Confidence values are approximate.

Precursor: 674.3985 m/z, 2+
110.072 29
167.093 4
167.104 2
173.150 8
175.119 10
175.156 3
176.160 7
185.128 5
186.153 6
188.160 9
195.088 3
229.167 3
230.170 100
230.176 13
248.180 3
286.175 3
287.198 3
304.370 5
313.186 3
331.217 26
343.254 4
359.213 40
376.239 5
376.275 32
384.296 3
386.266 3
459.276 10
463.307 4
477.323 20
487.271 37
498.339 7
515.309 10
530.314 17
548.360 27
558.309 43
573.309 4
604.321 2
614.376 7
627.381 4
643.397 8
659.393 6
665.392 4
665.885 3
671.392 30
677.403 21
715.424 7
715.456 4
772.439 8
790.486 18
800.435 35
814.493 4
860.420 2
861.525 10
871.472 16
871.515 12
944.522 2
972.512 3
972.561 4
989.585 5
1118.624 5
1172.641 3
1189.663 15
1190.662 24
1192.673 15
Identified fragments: y1 +K(tmt) = 376.275, y2 +T = 477.323, y3 +A = 548.360, y4 +E = 677.403, y5 +L = 790.486, y6 +A = 861.525, y7 +Q = 989.585, b1 +(tmt)-E = 359.213, b2 +Q = 487.271, b3 +A = 558.309, b4 +L = 671.392, b5 +E = 800.435, b6 +A = 871.472, b7 +T = 972.512, y4-H2O = 659.393, y7-NH3 = 972.561, a1 = 331.217, a2 = 459.276, a3 = 530.314, a4 = 643.397, a5 = 772.439, a7 = 944.522, prec-H2O++ = 665.392, prec-NH3++ = 665.885, int AL = 185.128, int QAL = 313.186, whole tag = 230.170
Interpretation: (tmt)-EQALEATK(tmt), very high, 99%
PTMs: a TMT 6/10/11-plex tag on the N-terminus and a TMT 6/10/11-plex tag on K8
Error: +1.0 ppm
Source protein: Rhotekin (RTKN, Q9BST9)
Protein positions: 66-73
Protein's organism: Homo sapiens
Neutral mass: 1346.782 Da
Order taken from the database: none

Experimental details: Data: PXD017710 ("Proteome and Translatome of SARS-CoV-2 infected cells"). The sample originates from Homo sapiens. Sample conditions: run type: fraction series; material: cells; fraction: 2. Protein digestion was performed with trypsin. Measured on Q Exactive HF (HCD).